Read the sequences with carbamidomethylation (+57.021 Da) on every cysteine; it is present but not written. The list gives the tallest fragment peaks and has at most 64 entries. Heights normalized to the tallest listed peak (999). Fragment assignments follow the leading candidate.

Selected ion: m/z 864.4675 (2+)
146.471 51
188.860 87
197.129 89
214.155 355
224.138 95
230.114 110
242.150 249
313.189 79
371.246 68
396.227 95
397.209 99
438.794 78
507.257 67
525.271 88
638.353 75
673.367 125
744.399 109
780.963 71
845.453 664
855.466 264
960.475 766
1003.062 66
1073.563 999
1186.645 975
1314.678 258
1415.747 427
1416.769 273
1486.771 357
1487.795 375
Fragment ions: 673.367 y(5), 744.399 y(6), 845.453 y(7), 960.475 y(8), 1073.563 y(9), 1186.645 y(10), 1314.678 y(11), 1415.747 y(12), 1486.771 y(13), 242.150 b(2), 313.189 b(3), 224.138 b(2)-H2O, 396.227 b(4)-H2O, 397.209 b(4)-NH3, 525.271 b(5)-NH3, 638.353 b(6)-NH3, 214.155 a(2), 855.466 precursor-H2O(2+), 230.114 int. TQ
Candidates, best first:
  QLATQLLDTALQQER, 99%
Mods: none | Elemental formula: C73H126N22O26 | Monoisotopic mass: 1726.9214 Da | Intensity explained: 83% | Bond coverage: 9 of 14 | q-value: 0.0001 | Neutral mass: 1726.920 Da

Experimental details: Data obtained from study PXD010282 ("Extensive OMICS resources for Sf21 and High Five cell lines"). Species listed for the study: Spodoptera frugiperda and Trichoplusia ni. Sample details: strain: High Five; material: cells; extract: tryptic peptides, high pH reversed-phase prefractionated; method: MaxQuant Andromeda peak list, HCD FTMS. Protein digestion was performed with trypsin. The peak lists were processed by MaxQuant, which moves fragments of known charge to their 1+ m/z.